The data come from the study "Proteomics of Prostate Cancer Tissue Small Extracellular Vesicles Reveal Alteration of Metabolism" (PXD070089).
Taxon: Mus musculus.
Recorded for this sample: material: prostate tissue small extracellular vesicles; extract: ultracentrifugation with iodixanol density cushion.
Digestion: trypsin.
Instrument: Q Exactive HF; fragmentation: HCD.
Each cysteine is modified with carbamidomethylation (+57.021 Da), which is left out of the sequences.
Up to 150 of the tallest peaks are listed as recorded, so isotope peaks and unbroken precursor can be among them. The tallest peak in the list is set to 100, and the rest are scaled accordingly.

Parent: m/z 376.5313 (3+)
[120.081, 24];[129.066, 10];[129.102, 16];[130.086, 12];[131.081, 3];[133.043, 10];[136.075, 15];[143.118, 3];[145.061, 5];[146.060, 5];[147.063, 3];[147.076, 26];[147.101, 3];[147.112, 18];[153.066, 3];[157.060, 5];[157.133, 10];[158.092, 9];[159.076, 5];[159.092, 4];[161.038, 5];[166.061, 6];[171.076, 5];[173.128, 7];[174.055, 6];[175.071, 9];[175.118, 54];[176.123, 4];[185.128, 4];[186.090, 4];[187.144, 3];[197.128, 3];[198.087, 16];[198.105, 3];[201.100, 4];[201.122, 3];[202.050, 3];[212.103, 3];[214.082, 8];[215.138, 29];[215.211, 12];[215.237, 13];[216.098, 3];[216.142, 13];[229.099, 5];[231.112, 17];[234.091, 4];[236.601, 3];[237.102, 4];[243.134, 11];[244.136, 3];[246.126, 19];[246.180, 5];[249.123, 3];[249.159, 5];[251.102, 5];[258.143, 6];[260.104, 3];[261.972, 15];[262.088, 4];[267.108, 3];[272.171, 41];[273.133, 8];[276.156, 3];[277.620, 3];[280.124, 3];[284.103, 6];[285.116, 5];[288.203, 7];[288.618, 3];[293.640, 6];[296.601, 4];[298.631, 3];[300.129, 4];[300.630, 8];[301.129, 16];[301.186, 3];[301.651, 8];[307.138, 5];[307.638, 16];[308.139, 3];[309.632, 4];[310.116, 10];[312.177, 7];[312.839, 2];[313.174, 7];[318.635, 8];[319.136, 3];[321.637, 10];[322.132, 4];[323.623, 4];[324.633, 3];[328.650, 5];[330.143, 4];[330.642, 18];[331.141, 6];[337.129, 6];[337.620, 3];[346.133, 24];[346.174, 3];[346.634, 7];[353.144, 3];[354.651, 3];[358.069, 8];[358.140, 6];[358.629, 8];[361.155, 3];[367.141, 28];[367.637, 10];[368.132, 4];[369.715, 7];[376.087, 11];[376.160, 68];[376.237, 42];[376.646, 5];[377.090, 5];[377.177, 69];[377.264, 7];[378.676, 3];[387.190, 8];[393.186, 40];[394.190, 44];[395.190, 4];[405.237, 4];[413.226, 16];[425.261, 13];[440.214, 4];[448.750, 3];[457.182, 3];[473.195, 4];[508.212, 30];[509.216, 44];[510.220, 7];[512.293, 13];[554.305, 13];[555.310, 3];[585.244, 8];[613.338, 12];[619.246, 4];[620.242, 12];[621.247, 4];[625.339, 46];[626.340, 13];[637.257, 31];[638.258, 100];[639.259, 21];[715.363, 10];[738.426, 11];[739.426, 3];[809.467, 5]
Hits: {"SSGSAIAEHLR": "99%"}
Monoisotopic mass: 1126.5731 Da | Explained intensity: 15% | Cleavages seen: 9 of 10 | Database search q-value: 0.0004 | Protein match: Collagen alpha-5(VI) chain (Col6a5, A6H584) | Protein's organism: Mus musculus | Measured neutral mass: 1126.572 Da | Specificity: one end was not made by the enzyme
Fragment annotation: 147.076 (a2), 157.060 (b2-H2O), 158.092 (y1-NH3), 175.071 (b2), 175.118 (y1), 176.123 (y1 M+1), 214.082 (b3-H2O), 288.203 (y2), 313.174 (y5^2+), 369.715 (y6^2+), 405.237 (y7^2+), 425.261 (y3), 448.750 (y8^2+), 554.305 (y4), 555.310 (y4 M+1), 625.339 (y5), 626.340 (y5 M+1), 738.426 (y6), 739.426 (y6 M+1), 809.467 (y7)